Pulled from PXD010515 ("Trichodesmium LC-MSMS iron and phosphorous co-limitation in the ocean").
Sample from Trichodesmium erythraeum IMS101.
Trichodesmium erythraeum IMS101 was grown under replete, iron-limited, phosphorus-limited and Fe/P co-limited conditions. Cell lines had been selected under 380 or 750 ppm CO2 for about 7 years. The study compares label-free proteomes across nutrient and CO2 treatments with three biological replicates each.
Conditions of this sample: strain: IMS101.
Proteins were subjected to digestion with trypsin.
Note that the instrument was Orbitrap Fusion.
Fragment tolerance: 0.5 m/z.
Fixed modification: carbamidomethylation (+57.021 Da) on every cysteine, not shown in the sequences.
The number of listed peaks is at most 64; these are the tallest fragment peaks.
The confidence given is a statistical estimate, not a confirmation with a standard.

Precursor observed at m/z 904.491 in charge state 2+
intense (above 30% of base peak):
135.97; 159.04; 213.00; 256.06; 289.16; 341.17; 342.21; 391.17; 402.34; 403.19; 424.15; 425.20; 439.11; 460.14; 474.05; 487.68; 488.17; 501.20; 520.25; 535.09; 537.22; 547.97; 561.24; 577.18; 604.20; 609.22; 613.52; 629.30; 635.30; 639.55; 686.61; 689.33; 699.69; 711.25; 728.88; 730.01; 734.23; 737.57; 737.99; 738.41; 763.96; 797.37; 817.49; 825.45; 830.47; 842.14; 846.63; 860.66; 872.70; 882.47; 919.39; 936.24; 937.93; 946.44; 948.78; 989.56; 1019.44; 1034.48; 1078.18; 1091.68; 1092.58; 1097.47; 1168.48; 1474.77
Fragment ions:
| m/z | ion |
|---|---|
| 1091.68 | y11 |
| 737.99 | y15²⁺ |
| 289.16 | y3 |
| 1034.48 | y10 |
| 488.17 | b5 |
| 1092.58 | y11 13C |
| 159.04 | a2 |
| 1474.77 | y15 |
| 501.20 | y5 |
| 689.33 | y14²⁺ or a7 |
| 402.34 | y4 |
Best hit: SVFPGTQGGPLEHVIAAK
Est. probability: 99%
PTMs: none | Calculated monoisotopic mass: 1806.9628 Da | Bonds covered: 7 of 17 | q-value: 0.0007 | Organism: Trichodesmium erythraeum